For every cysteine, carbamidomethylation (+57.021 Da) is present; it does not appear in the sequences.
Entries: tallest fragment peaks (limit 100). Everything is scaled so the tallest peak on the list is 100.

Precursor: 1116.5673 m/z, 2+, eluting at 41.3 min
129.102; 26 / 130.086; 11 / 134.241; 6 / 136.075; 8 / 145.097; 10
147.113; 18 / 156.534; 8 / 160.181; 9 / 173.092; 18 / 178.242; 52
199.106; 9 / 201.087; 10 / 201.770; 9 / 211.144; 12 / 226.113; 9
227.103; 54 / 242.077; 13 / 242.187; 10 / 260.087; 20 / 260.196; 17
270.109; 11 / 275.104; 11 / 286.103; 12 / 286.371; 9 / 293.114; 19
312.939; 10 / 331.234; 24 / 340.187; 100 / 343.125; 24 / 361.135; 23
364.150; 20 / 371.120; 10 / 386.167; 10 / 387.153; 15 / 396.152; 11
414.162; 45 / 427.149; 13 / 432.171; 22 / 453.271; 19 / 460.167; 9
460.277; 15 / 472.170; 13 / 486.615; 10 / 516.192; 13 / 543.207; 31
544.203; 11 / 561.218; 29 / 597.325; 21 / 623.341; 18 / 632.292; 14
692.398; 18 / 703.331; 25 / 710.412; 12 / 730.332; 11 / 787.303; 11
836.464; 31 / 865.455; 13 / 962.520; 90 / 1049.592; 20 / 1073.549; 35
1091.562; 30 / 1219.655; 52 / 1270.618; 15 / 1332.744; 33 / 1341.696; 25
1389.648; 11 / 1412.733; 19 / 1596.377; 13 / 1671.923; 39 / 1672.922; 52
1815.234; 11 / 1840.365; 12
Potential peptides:
1. GSDTAEPELIKEPLEYEAIK 99%
Mods: none; Elemental formula: C99H158N22O36; Calculated monoisotopic mass: 2231.1209 Da; Error: -0.4 ppm; Matched intensity: 72%; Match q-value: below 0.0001; From protein: succinate dehydrogenase (sdhA, A0A0S3UKA6); Location: 633-652; Neutral mass: 2231.120 Da; Order not fixed by the main ion series: G1-D3, P7-E8, P13-E15
Annotated peaks: 129.102 y1-H2O; 130.086 y1-NH3; 136.075 imm(Y); 145.097 int(TA-CO); 147.113 y1; 173.092 int(TA); 199.106 int(EP-CO); 201.087 int(AE); 211.144 int(PL); 227.103 int(EP); 242.077 b3-H2O; 242.187 y2-H2O; 260.087 b3; 260.196 y2; 275.104 int(EY-H2O); 293.114 int(EY); 331.234 y3; 340.187 int(PEL); 343.125 b4-H2O; 361.135 b4; 364.150 int(YEA); 414.162 b5-H2O; 432.171 b5; 453.271 int(PELI); 460.277 y4; 543.207 b6-H2O; 561.218 b6; 623.341 y5; 632.292 int(PLEYE); 703.331 int(PLEYEA); 710.412 int(PELIKE); 787.303 b8; 836.464 y14++; 962.520 y8; 1073.549 y9-H2O; 1091.562 y9; 1219.655 y10; 1270.618 b12; 1332.744 y11; 1671.923 y14; 1672.922 y14 isotope

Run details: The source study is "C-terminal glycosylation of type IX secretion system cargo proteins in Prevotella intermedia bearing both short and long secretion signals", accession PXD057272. The analysed material came from Prevotella intermedia ATCC 25611 = DSM 20706. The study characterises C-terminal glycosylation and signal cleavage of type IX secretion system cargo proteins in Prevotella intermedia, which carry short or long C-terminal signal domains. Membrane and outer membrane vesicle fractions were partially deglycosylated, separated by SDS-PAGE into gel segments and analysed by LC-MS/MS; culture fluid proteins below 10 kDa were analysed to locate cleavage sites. The sample: strain: ATCC 25611; medium: brain-heart infusion and tryptic soy broth with hemin, vitamin K and cysteine; time: 24 h growth. The proteins underwent trypsin digestion. Which instrument? Orbitrap Fusion Lumos.